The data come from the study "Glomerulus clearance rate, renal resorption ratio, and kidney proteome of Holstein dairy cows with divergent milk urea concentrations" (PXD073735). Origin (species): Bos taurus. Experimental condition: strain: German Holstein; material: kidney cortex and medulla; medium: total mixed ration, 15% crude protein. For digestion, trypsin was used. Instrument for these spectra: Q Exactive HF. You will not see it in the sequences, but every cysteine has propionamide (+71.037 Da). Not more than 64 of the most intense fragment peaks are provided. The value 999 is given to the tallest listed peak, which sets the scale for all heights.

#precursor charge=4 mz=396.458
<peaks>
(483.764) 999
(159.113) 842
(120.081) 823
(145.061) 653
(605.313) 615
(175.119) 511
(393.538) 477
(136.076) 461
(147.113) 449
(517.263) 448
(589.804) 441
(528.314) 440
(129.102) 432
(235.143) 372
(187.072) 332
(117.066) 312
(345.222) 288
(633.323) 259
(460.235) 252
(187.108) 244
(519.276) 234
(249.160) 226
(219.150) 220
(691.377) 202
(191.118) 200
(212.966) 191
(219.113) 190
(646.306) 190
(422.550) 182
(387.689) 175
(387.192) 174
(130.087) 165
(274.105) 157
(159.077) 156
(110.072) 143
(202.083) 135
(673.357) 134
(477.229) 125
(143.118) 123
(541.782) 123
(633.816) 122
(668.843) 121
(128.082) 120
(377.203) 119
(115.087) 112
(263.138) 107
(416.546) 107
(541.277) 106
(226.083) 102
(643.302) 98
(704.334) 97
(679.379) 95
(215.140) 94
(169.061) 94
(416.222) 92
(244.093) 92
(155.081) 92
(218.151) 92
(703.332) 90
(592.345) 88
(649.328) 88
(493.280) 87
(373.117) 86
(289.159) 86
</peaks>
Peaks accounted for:
175.119 y1 +R
673.357 y7
483.764 y9^2 +HR
541.277 y10^2 +D
589.804 y11^2 +P
393.538 y11^3
633.323 y12^2 +S
422.550 y12^3
668.843 y13^2 +A
416.222 y4-H2O
219.150 a2
110.072 immonium H
120.081 immonium F
541.782 y10^2 isotope
Peptide call: VFASPDHRPAAATSR
Confidence: 99%
Next best: none in contention
Modifications: none
Formula: C68H107N23O21
Explained intensity: 30%
Bonds covered: 7 of 14
Source protein: E3 ubiquitin-protein ligase RNF123 (RNF123, E1BL26)
Species: Bos taurus
Observed mass: 1581.803 Da
Order not fixed by the main ion series: V1-F2, H7-R8, P9-S14